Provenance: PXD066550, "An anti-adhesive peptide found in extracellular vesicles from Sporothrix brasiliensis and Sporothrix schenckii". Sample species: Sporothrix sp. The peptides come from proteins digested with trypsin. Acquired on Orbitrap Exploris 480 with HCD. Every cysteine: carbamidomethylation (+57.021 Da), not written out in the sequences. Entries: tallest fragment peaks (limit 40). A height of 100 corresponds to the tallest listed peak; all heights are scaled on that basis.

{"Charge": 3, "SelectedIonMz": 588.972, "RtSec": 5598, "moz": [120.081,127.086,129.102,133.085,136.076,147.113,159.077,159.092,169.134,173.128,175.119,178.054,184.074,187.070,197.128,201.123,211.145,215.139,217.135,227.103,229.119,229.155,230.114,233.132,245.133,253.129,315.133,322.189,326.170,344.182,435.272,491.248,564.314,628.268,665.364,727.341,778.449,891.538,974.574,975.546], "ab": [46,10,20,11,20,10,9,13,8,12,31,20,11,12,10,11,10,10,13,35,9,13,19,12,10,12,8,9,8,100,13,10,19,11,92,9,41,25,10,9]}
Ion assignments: y1 (175.119), y2 (322.189), y3 (435.272), y4 (564.314), y5 (665.364), y6 (778.449), y7 (891.538), b2 (187.070), b3 (315.133), b6 (628.268), b7 (727.341), y8-CH4SO (974.574), a2 (159.077), int. LT-H2O (197.128), int. LT (215.139), int. LTE-H2O (326.170), int. LTE (344.182), int. TEIF (491.248), imm(F) (120.081)
Likeliest peptide: ADQQQGVM[Oxidation]LLTEIFR, probability 99%
PTMs: oxidation on M8 | Calculated monoisotopic mass: 1763.8876 Da | Bond coverage: 11 of 14 | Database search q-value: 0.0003